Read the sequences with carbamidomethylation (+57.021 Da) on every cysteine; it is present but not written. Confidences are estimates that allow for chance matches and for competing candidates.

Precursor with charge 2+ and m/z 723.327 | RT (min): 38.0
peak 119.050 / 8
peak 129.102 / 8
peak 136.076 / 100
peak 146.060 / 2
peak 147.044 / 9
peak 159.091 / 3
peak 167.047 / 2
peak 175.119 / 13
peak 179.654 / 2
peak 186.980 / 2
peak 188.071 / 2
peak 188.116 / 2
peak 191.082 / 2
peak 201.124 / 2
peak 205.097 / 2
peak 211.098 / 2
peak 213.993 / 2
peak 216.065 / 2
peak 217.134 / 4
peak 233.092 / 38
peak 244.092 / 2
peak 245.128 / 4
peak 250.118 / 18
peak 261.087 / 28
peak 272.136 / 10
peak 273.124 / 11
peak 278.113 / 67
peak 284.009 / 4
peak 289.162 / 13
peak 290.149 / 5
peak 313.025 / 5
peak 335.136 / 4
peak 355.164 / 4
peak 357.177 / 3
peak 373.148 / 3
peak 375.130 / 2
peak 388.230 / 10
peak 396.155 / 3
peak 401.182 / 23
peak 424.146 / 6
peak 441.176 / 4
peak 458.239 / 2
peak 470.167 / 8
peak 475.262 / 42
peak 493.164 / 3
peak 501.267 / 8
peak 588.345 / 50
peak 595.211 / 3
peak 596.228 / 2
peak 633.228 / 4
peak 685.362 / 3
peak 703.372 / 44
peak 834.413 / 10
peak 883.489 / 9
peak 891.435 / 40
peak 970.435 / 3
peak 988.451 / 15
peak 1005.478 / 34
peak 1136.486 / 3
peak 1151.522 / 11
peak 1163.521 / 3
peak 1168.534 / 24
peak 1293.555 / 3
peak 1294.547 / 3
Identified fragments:
mz,ion
175.12,y1 +R
289.16,y2 +N
388.23,y3 +V
475.26,y4 +S
588.35,y5 +L
703.37,y6 +D
834.41,y7 +M
891.44,y8 +G
1005.48,y9 +N
1168.53,y10 +Y
278.11,b2 +YN
441.18,b3 +Y
272.14,y2-NH3
458.24,y4-NH3
685.36,y6-H2O
988.45,y9-NH3
1151.52,y10-NH3
261.09,b2-NH3
424.15,b3-NH3
595.21,b5-NH3
250.12,a2
201.12,internal LS
335.14,internal YNG
136.08,immonium Y
Best match: YNYNGMDLSVNR
Posterior probability: 0.99
Mods: none
Measured neutral mass: 1444.639 Da
Stretches of unproven order: Y1-N2

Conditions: Source organism: Homo sapiens. For these spectra the fragmentation method was HCD.